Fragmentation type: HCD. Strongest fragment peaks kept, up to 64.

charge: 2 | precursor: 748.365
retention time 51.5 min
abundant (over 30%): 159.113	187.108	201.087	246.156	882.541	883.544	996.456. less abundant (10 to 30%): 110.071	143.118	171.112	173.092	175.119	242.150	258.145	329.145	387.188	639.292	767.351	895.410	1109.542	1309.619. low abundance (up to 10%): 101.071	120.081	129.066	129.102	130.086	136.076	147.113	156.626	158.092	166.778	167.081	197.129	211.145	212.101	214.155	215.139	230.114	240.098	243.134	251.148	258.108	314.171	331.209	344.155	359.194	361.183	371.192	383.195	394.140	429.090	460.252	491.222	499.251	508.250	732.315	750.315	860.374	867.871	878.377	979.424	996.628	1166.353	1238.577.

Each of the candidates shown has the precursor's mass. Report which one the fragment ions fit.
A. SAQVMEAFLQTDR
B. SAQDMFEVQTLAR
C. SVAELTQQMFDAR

The peptide is SVAELTQQMFDAR (C).

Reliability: 99%
Assigned peaks: 101.071 is imm(Q), 120.081 is imm(F), 143.118 is VA-CO internal, 158.092 is y1-NH3, 159.113 is a2, 171.112 is VA internal, 173.092 is AE-CO internal, 175.119 is y1, 187.108 is b2, 197.129 is LT-H2O internal, 201.087 is AE internal, 212.101 is TQ-H2O internal, 215.139 is LT internal, 230.114 is TQ internal, 243.134 is EL internal, 246.156 is y2, 258.145 is b3, 314.171 is AEL internal, 344.155 is y3-NH3, 359.194 is a4, 361.183 is y3, 387.188 is b4, 394.140 is MFD internal, 491.222 is y4-NH3, 508.250 is y4, 639.292 is y5, 767.351 is y6, 878.377 is y7-NH3, 895.410 is y7, 979.424 is y8-NH3, 996.456 is y8, 1109.542 is y9, 1238.577 is y10, 1309.619 is y11